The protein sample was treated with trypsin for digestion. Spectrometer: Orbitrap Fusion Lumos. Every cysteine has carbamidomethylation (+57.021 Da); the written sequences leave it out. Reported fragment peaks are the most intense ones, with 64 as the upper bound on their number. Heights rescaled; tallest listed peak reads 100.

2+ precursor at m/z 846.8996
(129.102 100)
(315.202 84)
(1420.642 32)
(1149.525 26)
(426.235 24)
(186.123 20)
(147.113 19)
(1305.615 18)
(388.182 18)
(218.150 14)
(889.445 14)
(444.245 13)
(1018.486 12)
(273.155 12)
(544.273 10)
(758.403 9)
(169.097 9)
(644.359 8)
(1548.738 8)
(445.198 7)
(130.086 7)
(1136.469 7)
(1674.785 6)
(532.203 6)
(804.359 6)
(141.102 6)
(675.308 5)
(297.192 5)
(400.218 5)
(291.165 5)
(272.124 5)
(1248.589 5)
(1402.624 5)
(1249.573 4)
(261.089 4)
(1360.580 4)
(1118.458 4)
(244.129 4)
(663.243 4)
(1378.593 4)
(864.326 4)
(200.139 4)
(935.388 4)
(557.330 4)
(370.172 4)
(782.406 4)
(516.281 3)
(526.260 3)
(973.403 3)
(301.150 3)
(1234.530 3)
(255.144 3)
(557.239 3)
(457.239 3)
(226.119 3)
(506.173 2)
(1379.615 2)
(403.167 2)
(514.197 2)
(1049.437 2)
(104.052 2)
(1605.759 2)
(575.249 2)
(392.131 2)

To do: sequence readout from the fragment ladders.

A neutral mass of 1691.785 Da follows from the precursor at m/z 846.8996 with charge 2+.

Starting from water plus a proton (19.018), the y series reads from the C-terminus:
y1 147.113: +128.095 = K
y2 218.150: +71.037 = A
y3 315.202: +97.052 = P
y4 444.245: +129.043 = E
y5 557.330: +113.085 = L/I
y6 644.359: +87.029 = S
y7 758.403: +114.044 = N
y8 889.445: +131.042 = M
y9 1018.486: +129.041 = E
y10 1149.525: +131.039 = M
y11 1248.589: +99.064 = V
y12 1305.615: +57.026 = G
y13 1420.642: +115.027 = D
y14 1548.738: +128.096 = K
y15 1605.759: +57.021 = G
Remainder from the last y ion to MH+: 87.03 = S

For the b series, read from the N-terminus and start from a proton (1.007):
b? 273.155: +272.148 = a stretch of undetermined residues
b? 388.182: +115.027 = D
b? 445.198: +57.016 = G
b? 544.273: +99.075 = V
b? 675.308: +131.035 = M
b? 804.359: +129.051 = E
b? 935.388: +131.029 = M
b? 1049.437: +114.049 = N
b? 1136.469: +87.032 = S
b? 1378.593: +242.124 = perhaps E + L/I, or K + N (order unknown)
Mass difference, last b ion to MH+ minus H2O: 296.19 = a stretch of undetermined residues

Peptide matched to the spectrum: SGKDGVMEMNSIEPAK, computed mass 1691.786 Da. The mass differences alone cannot distinguish L from I.

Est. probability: 99%
Explained peaks:
| m/z | ion |
|---|---|
| 147.113 | y1 |
| 218.150 | y2 |
| 315.202 | y3 |
| 444.245 | y4 |
| 557.330 | y5 |
| 644.359 | y6 |
| 758.403 | y7 |
| 889.445 | y8 |
| 1018.486 | y9 |
| 1149.525 | y10 |
| 1248.589 | y11 |
| 1305.615 | y12 |
| 1420.642 | y13 |
| 1548.738 | y14 |
| 1605.759 | y15 |
| 273.155 | b3 |
| 388.182 | b4 |
| 445.198 | b5 |
| 544.273 | b6 |
| 675.308 | b7 |
| 804.359 | b8 |
| 935.388 | b9 |
| 1049.437 | b10 |
| 1136.469 | b11 |
| 1378.593 | b13 |
| 129.102 | y1-H2O |
| 130.086 | y1-NH3 |
| 200.139 | y2-H2O |
| 297.192 | y3-H2O |
| 426.235 | y4-H2O |
| 1402.624 | y13-H2O |
| 255.144 | b3-H2O |
| 370.172 | b4-H2O |
| 526.260 | b6-H2O |
| 1118.458 | b11-H2O |
| 1360.580 | b13-H2O |
| 516.281 | a6 |
| 141.102 | int PA-CO |
| 169.097 | int PA |
| 186.123 | int GK |
| 244.129 | int KD |
| 261.089 | int ME |
| 272.124 | int DGV |
| 301.150 | int GKD |
| 392.131 | int MEM |
| 400.218 | int KDGV |
| 403.167 | int DGVM |
| 506.173 | int MEMN |
| 104.052 | Imm-M |